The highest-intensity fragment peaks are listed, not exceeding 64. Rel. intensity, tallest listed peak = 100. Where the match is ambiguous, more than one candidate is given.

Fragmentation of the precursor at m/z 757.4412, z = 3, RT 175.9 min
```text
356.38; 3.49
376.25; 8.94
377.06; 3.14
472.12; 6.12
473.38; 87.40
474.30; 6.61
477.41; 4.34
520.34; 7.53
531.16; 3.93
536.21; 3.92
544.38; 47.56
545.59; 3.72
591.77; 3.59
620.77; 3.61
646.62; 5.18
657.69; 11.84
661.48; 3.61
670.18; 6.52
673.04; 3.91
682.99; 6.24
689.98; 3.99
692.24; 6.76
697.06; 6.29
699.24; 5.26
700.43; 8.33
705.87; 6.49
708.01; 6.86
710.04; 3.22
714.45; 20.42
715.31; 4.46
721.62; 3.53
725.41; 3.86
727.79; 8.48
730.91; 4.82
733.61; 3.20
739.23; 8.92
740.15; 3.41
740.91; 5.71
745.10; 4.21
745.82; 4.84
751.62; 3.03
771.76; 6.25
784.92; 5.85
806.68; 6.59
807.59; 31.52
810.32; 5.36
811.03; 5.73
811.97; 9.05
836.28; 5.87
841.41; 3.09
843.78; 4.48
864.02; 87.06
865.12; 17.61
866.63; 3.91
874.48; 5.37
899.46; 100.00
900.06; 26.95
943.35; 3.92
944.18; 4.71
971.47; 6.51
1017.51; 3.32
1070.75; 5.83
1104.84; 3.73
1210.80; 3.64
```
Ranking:
1. (tmt)-N(deam)APAIIFIDEIDAIAPK(tmt) | 95%
PTMs: a TMT 6/10/11-plex tag on the N-terminus, deamidation on N1 and a TMT 6/10/11-plex tag on K17
Formula: C100[13C]8H174N20[15N]2O30
Mass error: +1.9 ppm
Share of listed intensity explained: 58%
Backbone bonds with an ion: 7 of 16
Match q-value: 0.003
Neutral mass: 2269.302 Da
Order taken from the database: N1-I6, F7-I8, D9-I11, D12-A13
Labelled peaks:
mz,ion
376.25,y1
377.06,y1+i
473.38,y2
474.30,y2+i
544.38,y3
657.69,y10²⁺ or b10²⁺
714.45,b11²⁺
730.91,y11²⁺
807.59,b13²⁺
864.02,b14²⁺
899.46,b15²⁺
1070.75,b8

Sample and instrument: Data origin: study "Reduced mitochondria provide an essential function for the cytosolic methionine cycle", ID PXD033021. Source organism: Paratrimastix pyriformis. Conditions of this sample: material: cells; tmt channels: differential centrifugation subcellular fractions (LOPIT). Digestion protease: trypsin. The instrument in this experiment was Orbitrap Fusion; ions were fragmented by CID. Fragment tolerance: 0.5 m/z.